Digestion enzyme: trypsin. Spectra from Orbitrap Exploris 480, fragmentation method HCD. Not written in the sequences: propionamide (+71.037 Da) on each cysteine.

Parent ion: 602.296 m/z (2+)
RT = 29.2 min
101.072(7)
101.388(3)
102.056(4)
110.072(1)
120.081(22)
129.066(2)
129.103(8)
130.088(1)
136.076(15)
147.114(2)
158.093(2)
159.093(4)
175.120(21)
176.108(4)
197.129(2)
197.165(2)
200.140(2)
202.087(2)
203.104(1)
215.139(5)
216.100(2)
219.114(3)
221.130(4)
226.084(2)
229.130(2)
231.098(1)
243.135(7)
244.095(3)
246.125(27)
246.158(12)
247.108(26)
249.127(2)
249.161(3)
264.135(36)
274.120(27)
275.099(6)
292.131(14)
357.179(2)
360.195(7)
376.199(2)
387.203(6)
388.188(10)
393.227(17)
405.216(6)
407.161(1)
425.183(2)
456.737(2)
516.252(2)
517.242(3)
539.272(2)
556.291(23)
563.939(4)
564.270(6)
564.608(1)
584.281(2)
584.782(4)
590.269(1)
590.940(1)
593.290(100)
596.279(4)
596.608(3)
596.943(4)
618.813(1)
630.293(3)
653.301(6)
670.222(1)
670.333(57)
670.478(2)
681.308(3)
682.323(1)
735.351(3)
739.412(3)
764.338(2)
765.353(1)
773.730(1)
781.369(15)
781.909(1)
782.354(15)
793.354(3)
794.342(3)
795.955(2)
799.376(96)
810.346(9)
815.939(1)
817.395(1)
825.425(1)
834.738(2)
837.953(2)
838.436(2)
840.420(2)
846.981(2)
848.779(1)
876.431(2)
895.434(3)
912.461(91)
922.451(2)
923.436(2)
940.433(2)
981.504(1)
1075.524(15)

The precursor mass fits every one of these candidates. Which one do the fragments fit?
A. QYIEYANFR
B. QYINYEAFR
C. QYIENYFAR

Answer: C (QYIENYFAR).

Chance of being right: 0.99
Peaks accounted for:
- 175.120: y1
- 246.158: y2
- 393.227: y3
- 556.291: y4
- 670.333: y5
- 799.376: y6
- 912.461: y7
- 456.737: y7^2+
- 1075.524: y8
- 292.131: b2
- 405.216: b3
- 158.093: y1-NH3
- 229.130: y2-NH3
- 376.199: y3-NH3
- 653.301: y5-NH3
- 781.369: y6-H2O
- 782.354: y6-NH3
- 895.434: y7-NH3
- 274.120: b2-H2O
- 387.203: b3-H2O
- 388.188: b3-NH3
- 516.252: b4-H2O
- 630.293: b5-H2O
- 793.354: b6-H2O
- 794.342: b6-NH3
- 940.433: b7-H2O
- 101.072: a1
- 264.135: a2
- 593.290: precursor-H2O^2+
- 215.139: IE-CO internal
- 216.100: EN-CO internal
- 219.114: FA internal
- 226.084: EN-H2O internal
- 243.135: IE internal
- 244.095: EN internal
- 357.179: IEN internal
- 407.161: ENY internal
- 425.183: NYF internal
- 102.056: imm(E)
- 120.081: imm(F)
- 136.076: imm(Y)